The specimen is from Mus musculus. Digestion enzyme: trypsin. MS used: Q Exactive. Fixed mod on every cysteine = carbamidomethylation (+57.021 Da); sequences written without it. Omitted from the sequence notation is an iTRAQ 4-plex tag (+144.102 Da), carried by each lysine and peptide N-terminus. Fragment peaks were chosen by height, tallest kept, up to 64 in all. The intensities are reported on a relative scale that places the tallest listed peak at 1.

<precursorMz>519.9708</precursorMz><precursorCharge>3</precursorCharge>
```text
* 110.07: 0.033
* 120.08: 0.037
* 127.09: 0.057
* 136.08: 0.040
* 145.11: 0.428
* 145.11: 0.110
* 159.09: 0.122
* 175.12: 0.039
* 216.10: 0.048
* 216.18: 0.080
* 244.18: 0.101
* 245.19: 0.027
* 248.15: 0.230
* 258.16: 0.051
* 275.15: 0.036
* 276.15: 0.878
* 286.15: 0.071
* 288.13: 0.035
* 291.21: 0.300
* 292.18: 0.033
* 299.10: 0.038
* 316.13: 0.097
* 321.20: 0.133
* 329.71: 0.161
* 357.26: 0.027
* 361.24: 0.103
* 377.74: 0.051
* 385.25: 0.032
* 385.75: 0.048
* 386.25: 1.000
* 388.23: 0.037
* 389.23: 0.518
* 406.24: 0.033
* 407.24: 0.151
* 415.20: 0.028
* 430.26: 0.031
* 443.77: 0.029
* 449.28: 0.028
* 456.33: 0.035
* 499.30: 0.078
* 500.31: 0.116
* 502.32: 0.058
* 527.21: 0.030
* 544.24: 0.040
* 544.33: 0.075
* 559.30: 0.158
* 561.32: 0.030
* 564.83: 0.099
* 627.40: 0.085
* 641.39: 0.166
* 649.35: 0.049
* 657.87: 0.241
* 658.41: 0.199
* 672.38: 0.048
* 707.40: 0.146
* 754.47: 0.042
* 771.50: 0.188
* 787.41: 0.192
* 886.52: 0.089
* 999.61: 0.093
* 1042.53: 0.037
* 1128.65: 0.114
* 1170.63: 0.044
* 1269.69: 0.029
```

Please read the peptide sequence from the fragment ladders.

The precursor appears at m/z 519.9708 with charge 3+; its neutral mass is 1556.891 Da.

y ions: C-terminus first, starting mass water plus a proton (19.018):
y1 291.21: +272.19 = K(+144.10)
y 658.41: +367.20 = unidentified residues
y 771.50: +113.09 = L/I
y 886.52: +115.02 = D
y 999.61: +113.09 = L/I
y 1128.65: +129.04 = E
Between the last y ion and the whole peptide (MH+): 429.25 = perhaps E + R, or V + W, after taking off the terminal +144.10 (order unknown)

Beginning at a proton (1.007), read the b ions from the N-terminus:
b1 244.18: +243.17 = V with the terminal +144.10
b2 430.26: +186.08 = W
b3 559.30: +129.04 = E
b4 672.38: +113.08 = L/I
b5 787.41: +115.03 = D

That gives VWELDL(367.20 Da)K; these steps do not settle the rest. L = Leu or Ile.

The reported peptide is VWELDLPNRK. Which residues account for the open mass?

The gap of 367.20 is PNR, calculated 367.197.
Calculated mass 1556.892 Da; observed 1556.891 Da.

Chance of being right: 0.99
Peak labels: 291.21 -> y1 +K, 658.41 -> y4 +PNR, 329.71 -> y4++, 771.50 -> y5 +L, 386.25 -> y5++, 886.52 -> y6 +D, 443.77 -> y6++, 999.61 -> y7 +L, 500.31 -> y7++, 1128.65 -> y8 +E, 564.83 -> y8++, 657.87 -> y9++ +W, 244.18 -> b1 +V, 430.26 -> b2 +W, 559.30 -> b3 +E, 672.38 -> b4 +L, 787.41 -> b5 +D, 544.33 -> y3-NH3, 641.39 -> y4-NH3, 321.20 -> y4-NH3++, 754.47 -> y5-NH3, 377.74 -> y5-NH3++, 649.35 -> y9-NH3++, 216.18 -> a1, 288.13 -> WE-CO internal, 316.13 -> WE internal, 544.24 -> WELD internal, 159.09 -> immonium W, 145.11 -> intact tag